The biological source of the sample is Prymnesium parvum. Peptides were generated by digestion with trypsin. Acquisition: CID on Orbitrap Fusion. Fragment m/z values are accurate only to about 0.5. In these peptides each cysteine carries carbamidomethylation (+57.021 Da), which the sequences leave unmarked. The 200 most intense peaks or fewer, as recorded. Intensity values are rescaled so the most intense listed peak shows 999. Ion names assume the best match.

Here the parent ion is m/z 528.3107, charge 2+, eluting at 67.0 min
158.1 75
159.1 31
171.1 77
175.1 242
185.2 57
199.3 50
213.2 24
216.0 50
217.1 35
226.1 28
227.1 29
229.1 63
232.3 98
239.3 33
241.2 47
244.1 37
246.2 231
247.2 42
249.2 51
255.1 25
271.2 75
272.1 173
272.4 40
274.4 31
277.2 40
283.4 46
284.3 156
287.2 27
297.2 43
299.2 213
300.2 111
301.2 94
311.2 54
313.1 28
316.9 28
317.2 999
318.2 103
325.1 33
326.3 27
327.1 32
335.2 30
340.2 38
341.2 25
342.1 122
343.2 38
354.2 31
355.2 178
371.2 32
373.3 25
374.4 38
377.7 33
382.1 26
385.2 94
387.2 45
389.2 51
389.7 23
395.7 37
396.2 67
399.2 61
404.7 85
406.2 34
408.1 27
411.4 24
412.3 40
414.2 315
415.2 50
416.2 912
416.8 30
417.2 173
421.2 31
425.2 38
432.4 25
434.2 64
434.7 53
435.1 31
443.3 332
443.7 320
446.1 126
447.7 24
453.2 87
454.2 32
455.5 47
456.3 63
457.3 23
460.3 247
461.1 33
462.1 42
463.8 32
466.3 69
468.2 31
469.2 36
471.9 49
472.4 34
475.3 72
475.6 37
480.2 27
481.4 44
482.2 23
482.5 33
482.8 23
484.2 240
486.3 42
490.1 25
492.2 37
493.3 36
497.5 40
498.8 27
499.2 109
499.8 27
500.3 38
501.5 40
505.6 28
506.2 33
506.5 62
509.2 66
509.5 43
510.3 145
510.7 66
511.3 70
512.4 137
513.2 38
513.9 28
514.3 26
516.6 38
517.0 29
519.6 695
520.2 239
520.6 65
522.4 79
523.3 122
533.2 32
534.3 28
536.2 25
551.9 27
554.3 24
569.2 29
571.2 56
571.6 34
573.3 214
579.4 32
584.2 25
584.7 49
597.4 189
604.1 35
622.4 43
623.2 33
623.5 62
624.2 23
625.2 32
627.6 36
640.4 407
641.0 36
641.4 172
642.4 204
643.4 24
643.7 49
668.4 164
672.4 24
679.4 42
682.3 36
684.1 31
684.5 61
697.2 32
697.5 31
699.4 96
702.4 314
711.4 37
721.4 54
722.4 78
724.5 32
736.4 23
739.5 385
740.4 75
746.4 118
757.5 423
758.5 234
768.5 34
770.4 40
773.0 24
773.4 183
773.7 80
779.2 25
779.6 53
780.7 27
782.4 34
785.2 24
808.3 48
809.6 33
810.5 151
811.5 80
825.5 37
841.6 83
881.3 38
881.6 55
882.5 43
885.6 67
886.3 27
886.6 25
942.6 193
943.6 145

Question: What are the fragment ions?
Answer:
175.1  y1 +R
246.2  y2 +A
317.2  y3 +A
416.2  y4 +V
642.4  y6 +LL
757.5  y7 +D
443.3  y8 2+ +Q
942.6  y9 +G
171.1  b2 +IG
299.2  b3 +Q
414.2  b4 +D
640.4  b6 +LL
739.5  b7 +V
810.5  b8 +A
881.6  b9 +A
396.2  b4-H2O
510.3  b5-NH3
622.4  b6-H2O
721.4  b7-H2O
271.2  a3
519.6  prec-H2O 2+
415.2  b4 isotope
643.4  y6 isotope
740.4  b7 isotope
758.5  y7 isotope
811.5  b8 isotope
943.6  y9 isotope

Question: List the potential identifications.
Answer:
* IGQDLLVAAR: 0.99